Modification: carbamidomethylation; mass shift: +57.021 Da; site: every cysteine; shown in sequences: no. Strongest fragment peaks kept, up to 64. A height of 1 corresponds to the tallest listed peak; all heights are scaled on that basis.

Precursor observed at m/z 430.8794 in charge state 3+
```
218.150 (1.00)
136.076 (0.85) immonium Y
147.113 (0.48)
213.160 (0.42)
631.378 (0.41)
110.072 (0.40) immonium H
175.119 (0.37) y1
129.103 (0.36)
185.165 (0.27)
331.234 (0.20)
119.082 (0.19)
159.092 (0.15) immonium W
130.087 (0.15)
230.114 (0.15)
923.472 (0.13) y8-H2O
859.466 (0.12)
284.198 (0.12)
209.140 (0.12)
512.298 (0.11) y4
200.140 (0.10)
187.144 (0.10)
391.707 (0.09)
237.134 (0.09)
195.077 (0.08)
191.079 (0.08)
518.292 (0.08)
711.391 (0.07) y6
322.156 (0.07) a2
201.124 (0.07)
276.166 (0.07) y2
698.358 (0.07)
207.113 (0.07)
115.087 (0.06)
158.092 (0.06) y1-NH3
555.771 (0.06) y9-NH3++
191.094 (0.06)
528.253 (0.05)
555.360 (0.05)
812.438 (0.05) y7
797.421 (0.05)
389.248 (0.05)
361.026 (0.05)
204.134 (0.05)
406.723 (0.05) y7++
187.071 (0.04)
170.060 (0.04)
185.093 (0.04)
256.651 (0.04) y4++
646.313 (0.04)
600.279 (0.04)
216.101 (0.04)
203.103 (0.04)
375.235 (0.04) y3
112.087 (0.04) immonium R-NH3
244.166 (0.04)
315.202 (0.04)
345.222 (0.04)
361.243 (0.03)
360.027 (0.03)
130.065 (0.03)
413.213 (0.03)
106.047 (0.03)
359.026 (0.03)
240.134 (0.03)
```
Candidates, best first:
- YWETAQHVTR (99%)
Modified residues: none | Mass error: +0.8 ppm | Explained intensity: 30% | Bonds covered: 6 of 9 | From protein: Styrene monooxygenase StyA (styA1, A0ABY3YZ84) | Location: 349-358 | Taxon: Streptomyces rimosus | Precursor neutral mass: 1289.616 Da | Residues whose order the peaks leave open: Y1-E3, A5-Q6

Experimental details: The sample derives from Streptomyces rimosus subsp. rimosus. Protease: trypsin. Spectra from Q Exactive HF. The peak lists were processed by MaxQuant, which moves fragments of known charge to their 1+ m/z.